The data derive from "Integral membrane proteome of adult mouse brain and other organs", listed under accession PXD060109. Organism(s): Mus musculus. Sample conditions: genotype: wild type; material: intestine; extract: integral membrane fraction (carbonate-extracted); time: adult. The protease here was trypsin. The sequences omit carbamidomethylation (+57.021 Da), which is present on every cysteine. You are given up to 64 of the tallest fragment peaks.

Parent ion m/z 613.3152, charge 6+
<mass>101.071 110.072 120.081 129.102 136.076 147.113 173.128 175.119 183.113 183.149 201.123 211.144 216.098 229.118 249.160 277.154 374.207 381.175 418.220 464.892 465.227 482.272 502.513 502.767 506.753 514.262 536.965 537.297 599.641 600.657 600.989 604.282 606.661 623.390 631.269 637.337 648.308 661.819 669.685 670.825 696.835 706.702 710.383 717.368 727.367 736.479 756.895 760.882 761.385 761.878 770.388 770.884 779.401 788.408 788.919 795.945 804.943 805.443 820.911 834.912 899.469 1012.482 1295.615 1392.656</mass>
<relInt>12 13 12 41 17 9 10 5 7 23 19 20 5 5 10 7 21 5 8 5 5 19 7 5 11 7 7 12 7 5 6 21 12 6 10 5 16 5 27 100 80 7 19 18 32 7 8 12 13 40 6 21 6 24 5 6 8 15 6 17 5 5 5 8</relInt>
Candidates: {"RLPDLDTREEDLSQPLYIKPPADSHALGEWGR": "99%"}
Monoisotopic mass: 3673.8489 Da
Precursor mass error: -0.4 ppm
Bonds covered: 17 of 31
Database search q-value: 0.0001
From protein: Polypeptide N-acetylgalactosaminyltransferase 4 (Galnt4, O08832)
Protein positions: 48-79
Neutral mass: 3673.848 Da
Order not shown by the fragments: R1-D4, L5-D6, T7-D11, Y17-I18, P21-D23, S24-H25, G28-E29, W30-G31
Marked peaks: y1 (175.119) | y3 (418.220) | y5 (604.282) | y6 (717.368) | y7 (788.408) | y9^2+ (506.753) | y12 (1295.615) | y12^2+ (648.308) | y13 (1392.656) | y13^2+ (696.835) | y13^3+ (464.892) | y14^2+ (760.882) | y16^3+ (599.641) | y17^3+ (637.337) | y18^3+ (669.685) | b4 (482.272) | b6 (710.383) | b11^2+ (670.825) | b12^2+ (727.367) | b13^2+ (770.884) | b13^3+ (514.262) | b14^2+ (834.912) | y7-H2O (770.388) | b11-H2O^2+ (661.819) | b13-H2O^2+ (761.878) | int. LS-CO (173.128) | int. LS-H2O (183.113) | int. LP-CO (183.149) | int. LS (201.123) | int. LP (211.144) | int. SQ (216.098) | int. DL (229.118) | int. LY-CO (249.160) | int. LY (277.154) | int. PLY (374.207) | int. PPAD (381.175) | immonium Q (101.071) | immonium H (110.072) | immonium Y (136.076) | y13^3+ M+1 (465.227) | y14^2+ M+1 (761.385)